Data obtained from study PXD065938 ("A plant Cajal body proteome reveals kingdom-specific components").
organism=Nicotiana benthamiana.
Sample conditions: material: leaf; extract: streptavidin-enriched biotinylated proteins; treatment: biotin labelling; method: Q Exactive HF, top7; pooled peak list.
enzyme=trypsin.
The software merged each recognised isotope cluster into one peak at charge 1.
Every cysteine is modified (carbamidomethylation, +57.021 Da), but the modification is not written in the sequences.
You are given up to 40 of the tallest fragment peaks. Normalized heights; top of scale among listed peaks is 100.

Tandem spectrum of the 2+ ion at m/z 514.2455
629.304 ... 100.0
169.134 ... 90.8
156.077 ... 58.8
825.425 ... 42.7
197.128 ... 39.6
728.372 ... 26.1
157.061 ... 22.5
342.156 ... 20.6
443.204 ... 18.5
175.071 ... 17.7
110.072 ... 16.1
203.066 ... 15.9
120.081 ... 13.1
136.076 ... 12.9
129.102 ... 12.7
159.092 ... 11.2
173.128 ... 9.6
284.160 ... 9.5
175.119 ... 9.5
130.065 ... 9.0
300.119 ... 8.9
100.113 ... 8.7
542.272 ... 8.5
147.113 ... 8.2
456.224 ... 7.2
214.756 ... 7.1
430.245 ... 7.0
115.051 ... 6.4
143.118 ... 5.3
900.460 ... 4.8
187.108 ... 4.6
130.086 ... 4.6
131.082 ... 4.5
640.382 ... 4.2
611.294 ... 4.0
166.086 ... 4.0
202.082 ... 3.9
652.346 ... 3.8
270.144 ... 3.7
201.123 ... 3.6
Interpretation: SDPVSVTWH, confident
PTMs: none
Molecular formula: C46H66N12O15
Share of listed intensity explained: 76%
Backbone bonds with an ion: 7 of 8
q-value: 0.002
Residues the ladder does not order: S1-D2
Marked peaks:
110.072 → immonium H
156.077 → y1
159.092 → immonium W
169.134 → int(PV-CO)
173.128 → int(VT-CO)
175.071 → a2
187.108 → int(VS)
197.128 → int(PV)
201.123 → int(VT)
203.066 → b2
284.160 → int(PVS)
300.119 → b3
342.156 → y2
443.204 → y3
542.272 → y4
611.294 → y5-H2O
629.304 → y5
728.372 → y6
825.425 → y7